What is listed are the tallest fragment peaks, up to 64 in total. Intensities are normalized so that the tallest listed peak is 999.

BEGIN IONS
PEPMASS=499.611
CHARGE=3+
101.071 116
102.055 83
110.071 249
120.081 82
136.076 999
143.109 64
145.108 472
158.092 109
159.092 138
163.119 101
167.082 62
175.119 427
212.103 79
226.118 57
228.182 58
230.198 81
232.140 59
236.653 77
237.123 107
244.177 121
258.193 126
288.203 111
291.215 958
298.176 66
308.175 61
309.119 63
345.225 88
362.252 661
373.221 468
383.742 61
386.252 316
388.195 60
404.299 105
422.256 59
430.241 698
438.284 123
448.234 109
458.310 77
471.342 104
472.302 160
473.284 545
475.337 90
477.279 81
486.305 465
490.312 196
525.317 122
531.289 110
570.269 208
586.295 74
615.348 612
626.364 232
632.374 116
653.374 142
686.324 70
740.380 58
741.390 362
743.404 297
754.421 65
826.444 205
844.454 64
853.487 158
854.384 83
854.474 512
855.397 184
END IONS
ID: (itraq4)-VELEQTYQAK(itraq4), firm
Formula: C61[13C]6H109N15[15N]2O21
Calculated mass: 1495.8126 Da
Bond coverage: 9 of 9
Protein's organism: Mus musculus
Order not shown by the fragments: none
Peaks accounted for:
* 136.076 = imm Y
* 291.215 = y1
* 362.252 = y2
* 615.348 = b4
* 473.284 = y3-17
* 145.108 = whole tag
* 373.221 = b2
* 486.305 = b3
* 743.404 = b5
* 826.444 = b6-18
* 490.312 = y3
* 472.302 = y3-18
* 653.374 = y4
* 244.177 = b1
* 101.071 = imm Q
* 345.225 = a2
* 102.055 = imm E
* 458.310 = a3
* 754.421 = y5
* 844.454 = b6

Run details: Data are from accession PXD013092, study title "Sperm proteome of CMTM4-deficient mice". The biological material was derived from Mus musculus. The proteins underwent trypsin digestion. Instrument = Q Exactive.